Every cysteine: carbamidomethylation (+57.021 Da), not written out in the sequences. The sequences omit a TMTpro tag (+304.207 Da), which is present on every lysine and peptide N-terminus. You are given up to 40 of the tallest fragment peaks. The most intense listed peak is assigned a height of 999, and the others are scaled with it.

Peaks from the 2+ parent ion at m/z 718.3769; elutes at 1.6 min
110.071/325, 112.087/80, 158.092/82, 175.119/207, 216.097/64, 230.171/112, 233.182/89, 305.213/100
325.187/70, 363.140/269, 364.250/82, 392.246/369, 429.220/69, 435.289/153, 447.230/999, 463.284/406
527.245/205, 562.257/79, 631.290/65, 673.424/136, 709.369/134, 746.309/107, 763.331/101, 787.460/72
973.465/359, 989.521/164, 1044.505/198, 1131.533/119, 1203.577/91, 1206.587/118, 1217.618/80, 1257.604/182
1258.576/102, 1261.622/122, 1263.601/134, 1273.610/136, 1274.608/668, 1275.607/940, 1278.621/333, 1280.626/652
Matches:
- SAPINSDSQGR (prob. 99%)
Modifications: only the fixed ones | Precursor error: +0.3 ppm | Explained intensity: 50% | Species: Homo sapiens
Assigned peaks: 112.087 immonium R-NH3, 158.092 y1-NH3+, 175.119 y1+, 216.097 internal-SQ, 305.213 tag ion, 325.187 internal-PIN, 364.250 a1+, 392.246 b1+, 429.220 y4-H2O+, 435.289 a2+, 447.230 y4+, 463.284 b2+, 527.245 internal-PINSD, 562.257 y5+, 673.424 b4+, 709.369 prec-H2O++, 746.309 y7-NH3+, 763.331 y7+, 787.460 b5+, 973.465 y9+, 989.521 b7+, 1044.505 y10+, 1261.622 b10+

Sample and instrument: Derived from Homo sapiens. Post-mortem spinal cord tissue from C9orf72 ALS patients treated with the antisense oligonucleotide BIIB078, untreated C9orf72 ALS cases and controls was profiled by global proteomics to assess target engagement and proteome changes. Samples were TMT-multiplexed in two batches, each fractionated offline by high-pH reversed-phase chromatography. Conditions of this sample: run type: fraction series; material: spinal cord tissue; extract: high-pH reversed-phase peptide fraction; fraction: 54. Proteins were cut into peptides with trypsin. The mass spectrometer used was Orbitrap Astral, with HCD as the fragmentation method.